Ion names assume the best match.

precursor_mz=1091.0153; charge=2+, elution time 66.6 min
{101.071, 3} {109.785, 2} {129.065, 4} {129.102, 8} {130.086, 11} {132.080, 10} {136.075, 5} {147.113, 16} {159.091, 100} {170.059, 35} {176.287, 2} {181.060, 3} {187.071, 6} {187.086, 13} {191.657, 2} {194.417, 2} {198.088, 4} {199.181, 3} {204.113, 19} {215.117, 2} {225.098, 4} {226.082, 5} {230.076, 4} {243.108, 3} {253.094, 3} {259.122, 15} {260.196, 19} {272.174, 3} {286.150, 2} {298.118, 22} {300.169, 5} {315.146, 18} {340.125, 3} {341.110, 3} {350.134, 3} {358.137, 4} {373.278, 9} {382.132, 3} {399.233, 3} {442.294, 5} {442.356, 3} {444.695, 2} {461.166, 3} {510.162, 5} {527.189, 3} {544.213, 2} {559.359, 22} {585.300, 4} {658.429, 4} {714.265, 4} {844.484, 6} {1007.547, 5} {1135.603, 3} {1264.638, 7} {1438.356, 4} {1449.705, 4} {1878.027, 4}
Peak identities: 147.113 is y1, 260.196 is y2, 373.278 is y3, 559.359 is y4, 658.429 is y5, 844.484 is y7, 1007.547 is y8, 1135.603 is y9, 1264.638 is y10, 315.146 is b2, 544.213 is b4, 129.102 is y1-H2O, 130.086 is y1-NH3, 298.118 is b2-NH3, 527.189 is b4-NH3, 187.071 is internal GE, 230.076 is internal ND, 243.108 is internal QN, 272.174 is internal WL-CO, 300.169 is internal WL, 350.134 is internal YGE, 358.137 is internal QND, 101.071 is immonium Q, 136.075 is immonium Y, 159.091 is immonium W
Hits:
1. WQNDSTNAEQYGEVWLIK, 99%
Mods: none
Precursor error: -0.6 ppm
Share of listed intensity explained: 62%
Bonds covered: 11 of 17
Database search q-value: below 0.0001
Protein match: BIG2 domain-containing protein (HMPREF9195_01291, A0AA87NSU6)
Position in protein: 466-483
Precursor neutral mass: 2180.016 Da
Stretches of unproven order: W1-Q2, N3-D4, S5-A8, G12-E13

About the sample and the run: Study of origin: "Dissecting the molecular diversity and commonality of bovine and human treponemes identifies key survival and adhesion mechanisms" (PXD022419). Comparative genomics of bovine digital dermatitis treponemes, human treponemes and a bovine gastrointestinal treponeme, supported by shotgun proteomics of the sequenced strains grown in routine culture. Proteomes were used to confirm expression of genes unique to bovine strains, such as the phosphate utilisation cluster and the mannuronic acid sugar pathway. Experimental condition: material: cell pellet. The protease here was trypsin. The mass spectrometer used for acquisition was Q Exactive.